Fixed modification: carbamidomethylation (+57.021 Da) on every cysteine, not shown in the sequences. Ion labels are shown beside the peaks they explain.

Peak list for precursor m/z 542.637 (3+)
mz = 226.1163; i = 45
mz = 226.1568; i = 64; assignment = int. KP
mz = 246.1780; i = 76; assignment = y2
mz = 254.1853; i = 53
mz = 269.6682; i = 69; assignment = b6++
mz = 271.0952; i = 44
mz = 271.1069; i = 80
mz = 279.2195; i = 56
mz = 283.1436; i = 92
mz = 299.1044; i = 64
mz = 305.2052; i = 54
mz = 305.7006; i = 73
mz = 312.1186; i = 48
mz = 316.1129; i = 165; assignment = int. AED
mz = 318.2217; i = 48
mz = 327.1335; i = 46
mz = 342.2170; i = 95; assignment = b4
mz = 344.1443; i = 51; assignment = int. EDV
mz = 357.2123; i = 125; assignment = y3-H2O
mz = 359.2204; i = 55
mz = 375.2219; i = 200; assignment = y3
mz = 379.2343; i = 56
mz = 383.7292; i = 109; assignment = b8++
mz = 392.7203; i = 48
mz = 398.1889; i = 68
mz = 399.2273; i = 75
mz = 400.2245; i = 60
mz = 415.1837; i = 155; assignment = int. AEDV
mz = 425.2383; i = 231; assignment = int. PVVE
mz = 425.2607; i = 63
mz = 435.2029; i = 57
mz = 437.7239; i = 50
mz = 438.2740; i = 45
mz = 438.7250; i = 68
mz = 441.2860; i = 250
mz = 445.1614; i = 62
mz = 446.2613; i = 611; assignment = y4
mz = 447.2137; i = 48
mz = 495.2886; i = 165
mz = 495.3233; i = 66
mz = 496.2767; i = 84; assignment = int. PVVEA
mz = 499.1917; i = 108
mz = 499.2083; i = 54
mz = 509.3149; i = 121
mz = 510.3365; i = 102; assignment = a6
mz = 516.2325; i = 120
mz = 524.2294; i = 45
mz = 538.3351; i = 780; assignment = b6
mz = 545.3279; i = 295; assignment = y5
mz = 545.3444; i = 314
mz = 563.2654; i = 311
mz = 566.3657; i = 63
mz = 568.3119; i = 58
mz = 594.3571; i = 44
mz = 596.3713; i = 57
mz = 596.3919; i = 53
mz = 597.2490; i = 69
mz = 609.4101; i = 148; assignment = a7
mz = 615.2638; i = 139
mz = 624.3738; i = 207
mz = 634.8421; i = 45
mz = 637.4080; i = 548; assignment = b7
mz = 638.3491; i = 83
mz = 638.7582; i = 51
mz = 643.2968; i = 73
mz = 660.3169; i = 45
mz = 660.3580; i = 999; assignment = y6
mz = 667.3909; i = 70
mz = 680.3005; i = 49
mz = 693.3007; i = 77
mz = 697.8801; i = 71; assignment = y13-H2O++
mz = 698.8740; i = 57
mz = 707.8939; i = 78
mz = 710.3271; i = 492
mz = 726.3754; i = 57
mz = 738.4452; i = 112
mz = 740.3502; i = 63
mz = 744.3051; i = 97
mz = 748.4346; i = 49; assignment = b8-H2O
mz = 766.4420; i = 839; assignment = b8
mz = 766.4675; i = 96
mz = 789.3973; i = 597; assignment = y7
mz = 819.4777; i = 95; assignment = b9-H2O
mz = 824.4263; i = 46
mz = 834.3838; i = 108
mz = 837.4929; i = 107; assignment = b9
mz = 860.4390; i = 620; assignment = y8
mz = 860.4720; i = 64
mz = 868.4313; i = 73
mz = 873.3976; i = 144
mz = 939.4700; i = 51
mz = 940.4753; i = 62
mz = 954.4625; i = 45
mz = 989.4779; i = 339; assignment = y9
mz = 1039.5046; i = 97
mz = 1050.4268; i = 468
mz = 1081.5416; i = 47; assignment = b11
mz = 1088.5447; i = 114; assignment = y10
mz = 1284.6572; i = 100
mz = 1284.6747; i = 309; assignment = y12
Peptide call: AAAKPVVEAEDVAEVK, probability 0.90
Modified residues: none
Monoisotopic mass: 1624.8672 Da
Explained intensity: 55%
Cleavages seen: 10 of 15
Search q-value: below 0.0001
Protein's organism: Brucella abortus
Stretches of unproven order: A1-K4, P5-V6, V15-K16

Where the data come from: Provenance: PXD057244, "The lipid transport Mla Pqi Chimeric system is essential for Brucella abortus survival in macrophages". The sample comes from Brucella abortus. Cells lysed with DDM buffer and sonicated; avidin blocking; MpcA-StrepTag affinity purification on MagStrep XT beads; FASP tryptic digestion; LC-MS/MS on a timsTOF Pro. Recorded for this sample: material: cell lysate; extract: Strep-tag affinity pull-down of MpcA (MagStrep XT beads). Proteolysis was carried out with trypsin. MS/MS acquired on timsTOF Pro.